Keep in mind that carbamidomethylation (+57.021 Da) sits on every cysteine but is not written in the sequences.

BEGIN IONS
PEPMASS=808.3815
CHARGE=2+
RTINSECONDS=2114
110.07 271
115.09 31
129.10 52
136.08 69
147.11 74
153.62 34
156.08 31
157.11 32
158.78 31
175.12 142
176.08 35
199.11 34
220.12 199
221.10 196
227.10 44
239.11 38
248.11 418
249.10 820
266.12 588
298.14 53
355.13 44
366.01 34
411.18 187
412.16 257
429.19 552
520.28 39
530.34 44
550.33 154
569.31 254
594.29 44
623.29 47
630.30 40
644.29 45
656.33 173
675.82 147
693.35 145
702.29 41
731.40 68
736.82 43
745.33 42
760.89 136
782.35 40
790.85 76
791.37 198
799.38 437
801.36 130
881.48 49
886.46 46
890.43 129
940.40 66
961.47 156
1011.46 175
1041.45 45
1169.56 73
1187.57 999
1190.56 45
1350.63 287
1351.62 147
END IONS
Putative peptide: QHYPEAYASPSHTK (confidence 0.99)
Mods: none
Formula: C72H102N20O23
Calculated mass: 1614.7427 Da
Precursor error: +3.6 ppm
From protein: Paired box protein Pax-8 (PAX8, Q06710)
Protein's organism: Homo sapiens
Order not shown by the fragments: Q1-H2, P4-E5, Y7-A8, P10-T13
Assignments: 147.11: y1, 569.31: y5, 656.33: y6, 890.43: y8, 961.47: y9, 1187.57: y11, 594.29: y11++, 1350.63: y12, 675.82: y12++, 266.12: b2, 429.19: b3, 129.10: y1-H2O, 1169.56: y11-H2O, 248.11: b2-H2O, 249.10: b2-NH3, 411.18: b3-H2O, 412.16: b3-NH3, 799.38: prec-H2O++, 199.11: internal PE-CO, 221.10: internal HT-H2O, 227.10: internal PE, 239.11: internal HT, 298.14: internal PEA, 110.07: immonium H, 136.08: immonium Y

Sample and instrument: The sample originates from Homo sapiens. Experimental condition: material: cell line; strain: OVISE. Digest: trypsin. Dissociation method: HCD.